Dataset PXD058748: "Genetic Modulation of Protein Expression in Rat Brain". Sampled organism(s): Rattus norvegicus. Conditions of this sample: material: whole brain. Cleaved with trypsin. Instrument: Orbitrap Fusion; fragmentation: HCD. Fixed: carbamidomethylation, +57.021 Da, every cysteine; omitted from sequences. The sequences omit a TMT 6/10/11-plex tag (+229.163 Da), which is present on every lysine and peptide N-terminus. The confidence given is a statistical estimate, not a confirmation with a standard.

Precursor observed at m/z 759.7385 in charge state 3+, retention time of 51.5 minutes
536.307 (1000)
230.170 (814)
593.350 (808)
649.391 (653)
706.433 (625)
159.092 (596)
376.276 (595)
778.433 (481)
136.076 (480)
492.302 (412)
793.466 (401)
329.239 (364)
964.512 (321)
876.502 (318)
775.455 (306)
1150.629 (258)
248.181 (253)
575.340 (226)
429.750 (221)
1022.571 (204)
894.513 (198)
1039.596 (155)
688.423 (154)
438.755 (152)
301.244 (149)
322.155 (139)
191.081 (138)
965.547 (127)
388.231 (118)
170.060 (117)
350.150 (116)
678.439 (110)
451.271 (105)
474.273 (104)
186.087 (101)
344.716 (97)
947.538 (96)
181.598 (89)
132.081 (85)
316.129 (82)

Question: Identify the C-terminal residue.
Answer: That is lysine (K).

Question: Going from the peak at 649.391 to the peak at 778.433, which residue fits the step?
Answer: For a gap of 129.042, the match is glutamate (E), with residue mass 129.043.

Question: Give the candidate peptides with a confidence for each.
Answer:
  VYTLSTAGQYWELCK (prob. 99%)

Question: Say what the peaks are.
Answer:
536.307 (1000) y2
230.170 (814) tag ion
593.350 (808) b3
649.391 (653) y3
706.433 (625) b4
159.092 (596) immonium W
376.276 (595) y1
778.433 (481) y4
136.076 (480) immonium Y
492.302 (412) b2
793.466 (401) b5
329.239 (364) b1
964.512 (321) y5
876.502 (318) b6-H2O
775.455 (306) b5-H2O
1150.629 (258) b9
248.181 (253) ?
575.340 (226) b3-H2O
429.750 (221) ?
1022.571 (204) b8
894.513 (198) b6
1039.596 (155) ?
688.423 (154) b4-H2O
438.755 (152) ?
301.244 (149) a1
322.155 (139) YW-CO internal
191.081 (138) ?
965.547 (127) b7
388.231 (118) ?
170.060 (117) ?
350.150 (116) YW internal
678.439 (110) a4
451.271 (105) ?
474.273 (104) ?
186.087 (101) GQ internal
344.716 (97) ?
947.538 (96) b7-H2O
181.598 (89) ?
132.081 (85) ?
316.129 (82) WE internal

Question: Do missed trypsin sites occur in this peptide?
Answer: Missed sites: 0.

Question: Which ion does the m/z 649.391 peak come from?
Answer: m/z 649.391 = y3; the last 3 residues (LCK), charge 1+.

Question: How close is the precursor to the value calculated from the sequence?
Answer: The computed m/z is 759.7378; the error is therefore +0.9 ppm.

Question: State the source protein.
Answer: Tectonin beta-propeller repeat-containing protein 1 (Tecpr1, Q3ZBA0), residues 15 to 29.